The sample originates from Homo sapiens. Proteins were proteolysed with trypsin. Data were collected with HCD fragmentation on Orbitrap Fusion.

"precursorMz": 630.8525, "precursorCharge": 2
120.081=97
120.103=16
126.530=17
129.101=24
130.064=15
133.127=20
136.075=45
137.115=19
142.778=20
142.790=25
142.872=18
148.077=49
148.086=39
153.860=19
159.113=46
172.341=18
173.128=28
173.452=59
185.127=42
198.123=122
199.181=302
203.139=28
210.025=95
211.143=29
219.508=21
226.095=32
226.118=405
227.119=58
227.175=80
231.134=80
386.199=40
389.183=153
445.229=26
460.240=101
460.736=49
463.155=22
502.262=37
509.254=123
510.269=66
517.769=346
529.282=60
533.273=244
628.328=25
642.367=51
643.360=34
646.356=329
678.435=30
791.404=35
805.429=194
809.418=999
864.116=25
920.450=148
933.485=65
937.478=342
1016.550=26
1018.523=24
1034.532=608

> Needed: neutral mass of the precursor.
1259.690 Da. Working: subtract the proton mass 1.00728 from the m/z, then multiply by 2.

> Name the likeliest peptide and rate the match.
ILPQYIFNSR[Label:13C(6)15N(4)] (0.99)

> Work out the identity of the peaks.
imm(F) at 120.081, imm(Y) at 136.075, y1 at 185.127, PQ-CO internal at 198.123, a2 at 199.181, LP internal at 211.143, PQ internal at 226.118, b2 at 227.175, y3 at 386.199, PQY internal at 389.183, y7-H2O^2 at 460.240, y8-NH3^2 at 509.254, y8^2 at 517.769, y4 at 533.273, y5 at 646.356, y6-H2O at 791.404, y6 at 809.418, y7-NH3 at 920.450, y7 at 937.478, y8 at 1034.532

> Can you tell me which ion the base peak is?
m/z 809.418, ion y6, the last 6 residues (YIFNSR), charge 1+.